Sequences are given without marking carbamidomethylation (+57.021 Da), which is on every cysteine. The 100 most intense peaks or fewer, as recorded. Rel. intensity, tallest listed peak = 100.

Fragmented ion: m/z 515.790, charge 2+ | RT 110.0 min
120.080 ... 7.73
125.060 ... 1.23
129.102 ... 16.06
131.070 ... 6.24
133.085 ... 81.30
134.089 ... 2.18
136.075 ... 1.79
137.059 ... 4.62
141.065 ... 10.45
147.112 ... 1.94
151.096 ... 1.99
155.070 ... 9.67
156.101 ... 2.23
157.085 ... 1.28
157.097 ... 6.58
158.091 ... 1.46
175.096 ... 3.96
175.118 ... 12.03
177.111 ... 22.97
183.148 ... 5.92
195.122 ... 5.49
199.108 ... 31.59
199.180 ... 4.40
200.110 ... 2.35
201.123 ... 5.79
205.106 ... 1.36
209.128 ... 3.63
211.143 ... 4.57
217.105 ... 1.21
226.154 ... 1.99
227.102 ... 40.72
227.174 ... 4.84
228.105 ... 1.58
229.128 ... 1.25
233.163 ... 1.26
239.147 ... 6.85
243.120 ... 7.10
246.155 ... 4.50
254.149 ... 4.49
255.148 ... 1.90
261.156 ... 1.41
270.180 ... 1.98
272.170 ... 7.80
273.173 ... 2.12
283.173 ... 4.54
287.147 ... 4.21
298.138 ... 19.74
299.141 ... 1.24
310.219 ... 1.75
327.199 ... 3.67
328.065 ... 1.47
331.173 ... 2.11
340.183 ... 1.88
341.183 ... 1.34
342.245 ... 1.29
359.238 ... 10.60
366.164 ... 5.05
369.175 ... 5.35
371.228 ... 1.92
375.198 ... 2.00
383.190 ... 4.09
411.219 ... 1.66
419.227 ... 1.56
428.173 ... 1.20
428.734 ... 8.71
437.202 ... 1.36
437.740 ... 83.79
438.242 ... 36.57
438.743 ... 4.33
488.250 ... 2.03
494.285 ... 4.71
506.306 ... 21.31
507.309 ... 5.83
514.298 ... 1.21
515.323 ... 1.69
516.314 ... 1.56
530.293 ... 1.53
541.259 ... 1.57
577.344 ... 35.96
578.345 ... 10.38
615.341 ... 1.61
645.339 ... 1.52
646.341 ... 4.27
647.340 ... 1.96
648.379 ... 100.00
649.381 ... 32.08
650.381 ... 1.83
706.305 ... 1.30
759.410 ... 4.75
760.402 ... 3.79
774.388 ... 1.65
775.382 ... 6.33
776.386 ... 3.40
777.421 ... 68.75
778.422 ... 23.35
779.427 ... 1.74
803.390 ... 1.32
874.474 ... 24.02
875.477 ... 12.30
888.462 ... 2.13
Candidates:
* (carb)-LPEAAFLAR | 90%
PTMs: carbamylation on the N-terminus; Elemental formula: C47H75N13O13; Matched intensity: 69%; Bond coverage: 8 of 8; Neutral mass: 1029.565 Da
Fragment matches:
175.118: y1
246.155: y2
359.238: y3
506.306: y4
577.344: y5
648.379: y6
777.421: y7
874.474: y8
437.740: y8++
157.097: b1
254.149: b2
383.190: b3
158.091: y1-NH3
229.128: y2-NH3
759.410: y7-H2O
760.402: y7-NH3
428.734: y8-H2O++
129.102: a1
226.154: a2
199.108: PE-CO internal
227.102: PE internal
233.163: FL-CO internal
261.156: FL internal
298.138: PEA internal
369.175: PEAA internal
120.080: immonium F
200.110: PE-CO internal M+1
228.105: PE internal M+1
299.141: PEA internal M+1
438.242: y8++ M+1
438.743: y8++ M+2
507.309: y4 M+1
578.345: y5 M+1
649.381: y6 M+1
650.381: y6 M+2
778.422: y7 M+1
779.427: y7 M+2
875.477: y8 M+1

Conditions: Origin (species): Homo sapiens. Sample details: run type: fraction series; strain: HEK293; material: cells; dose: 1 mg peptide; fraction: 01. The proteins were cleaved with trypsin. MS2 fragmentation method: HCD.